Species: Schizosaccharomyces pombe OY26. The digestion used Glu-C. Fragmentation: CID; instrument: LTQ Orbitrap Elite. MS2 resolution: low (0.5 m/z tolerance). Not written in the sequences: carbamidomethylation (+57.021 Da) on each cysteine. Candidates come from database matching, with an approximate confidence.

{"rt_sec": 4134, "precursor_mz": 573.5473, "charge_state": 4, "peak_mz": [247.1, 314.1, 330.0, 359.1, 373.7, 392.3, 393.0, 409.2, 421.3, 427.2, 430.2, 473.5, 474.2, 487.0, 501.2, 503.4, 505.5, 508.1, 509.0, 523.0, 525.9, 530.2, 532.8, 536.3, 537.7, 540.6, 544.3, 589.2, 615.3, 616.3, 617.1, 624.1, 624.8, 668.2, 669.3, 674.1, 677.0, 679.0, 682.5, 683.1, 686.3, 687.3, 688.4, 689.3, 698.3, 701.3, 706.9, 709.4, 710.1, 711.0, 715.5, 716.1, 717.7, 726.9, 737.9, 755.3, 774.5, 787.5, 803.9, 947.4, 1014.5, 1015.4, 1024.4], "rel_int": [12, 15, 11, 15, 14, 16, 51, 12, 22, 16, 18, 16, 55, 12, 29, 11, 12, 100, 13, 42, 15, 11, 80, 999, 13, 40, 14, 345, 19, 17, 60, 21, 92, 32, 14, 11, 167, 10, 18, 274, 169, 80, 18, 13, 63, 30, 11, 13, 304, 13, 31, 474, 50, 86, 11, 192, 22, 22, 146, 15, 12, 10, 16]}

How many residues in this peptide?
Residue count: 23.

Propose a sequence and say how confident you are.
KKDDGAAPGGFAPSFRGGFGRPV
Match confidence: confident
Runners-up: none

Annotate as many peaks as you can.
393.0 -> y11^3, 523.0 -> b11^2, 536.3 -> y16^3, 540.6 -> y10^2, 589.2 -> y11^2, 624.8 -> y12^2, 686.3 -> b7, 687.3 -> b7 isotope, 698.3 -> y13^2, 726.9 -> y14^2, 755.3 -> y15^2 or a8

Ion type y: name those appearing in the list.
y10, y11, y12, y13, y14 and y16.

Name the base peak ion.
The ion y16^3 gives the peak at m/z 536.3; it corresponds to the last 16 residues (PGGFAPSFRGGFGRPV), charge 3+.